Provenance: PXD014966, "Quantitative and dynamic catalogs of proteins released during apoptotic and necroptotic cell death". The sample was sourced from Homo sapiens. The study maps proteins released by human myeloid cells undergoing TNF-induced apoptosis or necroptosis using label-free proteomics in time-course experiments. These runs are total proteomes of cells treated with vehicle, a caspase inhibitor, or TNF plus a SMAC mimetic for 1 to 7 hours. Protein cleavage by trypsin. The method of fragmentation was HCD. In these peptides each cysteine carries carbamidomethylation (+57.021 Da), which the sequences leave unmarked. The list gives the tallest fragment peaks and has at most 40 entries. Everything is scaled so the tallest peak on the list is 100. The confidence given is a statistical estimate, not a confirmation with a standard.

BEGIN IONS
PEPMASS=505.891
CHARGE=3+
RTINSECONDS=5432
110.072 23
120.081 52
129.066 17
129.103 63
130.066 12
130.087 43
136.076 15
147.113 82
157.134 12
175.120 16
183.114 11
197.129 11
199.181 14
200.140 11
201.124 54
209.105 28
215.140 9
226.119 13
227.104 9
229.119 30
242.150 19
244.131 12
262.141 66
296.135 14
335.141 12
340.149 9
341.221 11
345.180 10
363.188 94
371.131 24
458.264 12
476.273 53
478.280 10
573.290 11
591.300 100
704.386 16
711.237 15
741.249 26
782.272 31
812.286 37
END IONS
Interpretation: GALLSMDALDLTDK + an iron(III) ion in place of three protons (+52.911 Da) (site open)
Confidence: fairly confident, 90%
Species: Homo sapiens
Labelled peaks: 129.066 -> b2, 129.103 -> y1-H2O, 130.087 -> y1-NH3, 147.113 -> y1, 183.114 -> internal-LS-H2O, 197.129 -> internal-LT-H2O, 201.124 -> internal-LS, 215.140 -> internal-LT, 229.119 -> internal-LD, 242.150 -> b3, 244.131 -> y2-H2O, 262.141 -> y2, 345.180 -> y3-H2O, 363.188 -> y3, 458.264 -> y4-H2O, 476.273 -> y4, 573.290 -> y5-H2O, 591.300 -> y5, 704.386 -> y6, 741.249 -> b7, 812.286 -> b8